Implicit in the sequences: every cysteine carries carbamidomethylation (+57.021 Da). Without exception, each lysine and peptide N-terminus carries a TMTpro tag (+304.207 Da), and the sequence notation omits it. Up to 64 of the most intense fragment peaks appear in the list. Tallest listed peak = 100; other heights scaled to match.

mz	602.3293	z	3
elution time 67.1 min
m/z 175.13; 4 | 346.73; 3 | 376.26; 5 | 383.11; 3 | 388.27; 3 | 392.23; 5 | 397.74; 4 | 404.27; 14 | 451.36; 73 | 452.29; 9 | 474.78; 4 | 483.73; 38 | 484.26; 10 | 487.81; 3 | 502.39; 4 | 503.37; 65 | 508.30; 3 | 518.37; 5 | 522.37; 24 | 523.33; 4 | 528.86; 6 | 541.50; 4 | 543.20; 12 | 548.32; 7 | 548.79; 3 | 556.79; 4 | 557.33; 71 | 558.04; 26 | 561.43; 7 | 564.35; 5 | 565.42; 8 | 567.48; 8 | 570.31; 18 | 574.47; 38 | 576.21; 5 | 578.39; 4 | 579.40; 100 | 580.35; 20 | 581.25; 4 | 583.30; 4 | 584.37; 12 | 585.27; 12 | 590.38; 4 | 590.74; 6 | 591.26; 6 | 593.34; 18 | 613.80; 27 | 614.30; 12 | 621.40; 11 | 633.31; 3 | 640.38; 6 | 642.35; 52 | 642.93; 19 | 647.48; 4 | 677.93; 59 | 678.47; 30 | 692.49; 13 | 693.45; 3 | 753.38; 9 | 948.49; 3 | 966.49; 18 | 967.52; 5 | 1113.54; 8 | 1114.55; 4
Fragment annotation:
y1: 451.36
y2: 522.37
y3: 579.40
y4: 692.49
y4^2: 346.73
b1: 376.26
b3: 518.37
b4: 647.48
b7: 966.49
b7^2: 483.73
b8: 1113.54
b8^2: 557.33
b9^2: 613.80
b10^2: 642.35
b11^2: 677.93
y3-18: 561.43
b7-18: 948.49
b7-18^2: 474.78
b8-18^2: 548.32
b10-18^2: 633.31
y1 isotope: 452.29
y2 isotope: 523.33
y3 isotope: 580.35
y4 isotope: 693.45
b7 isotope: 967.52
b8 isotope: 1114.55
Call: AAAEM(+15.99)GDFLGAK
Confidence in the match: almost certain
Modifications: oxidation on M5 | Chemical formula: C67[13C]14H131N15[15N]4O24S | Calculated monoisotopic mass: 1803.9686 Da | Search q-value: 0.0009 | Measured neutral mass: 1803.966 Da | Residues the ladder does not order: M5-D7

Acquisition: Source species: Streptomyces formicae. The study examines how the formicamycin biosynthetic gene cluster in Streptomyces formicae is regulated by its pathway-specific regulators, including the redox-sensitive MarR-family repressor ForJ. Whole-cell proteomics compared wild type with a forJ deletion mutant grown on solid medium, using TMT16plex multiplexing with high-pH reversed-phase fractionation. Experimental condition: material: whole-cell biomass; medium: SFM agar; time: 5 days growth. Peptides were produced with trypsin as the protease. Spectra were acquired by CID fragmentation; the instrument was Orbitrap Eclipse. The fragment scans are low resolution (about ±0.5 m/z).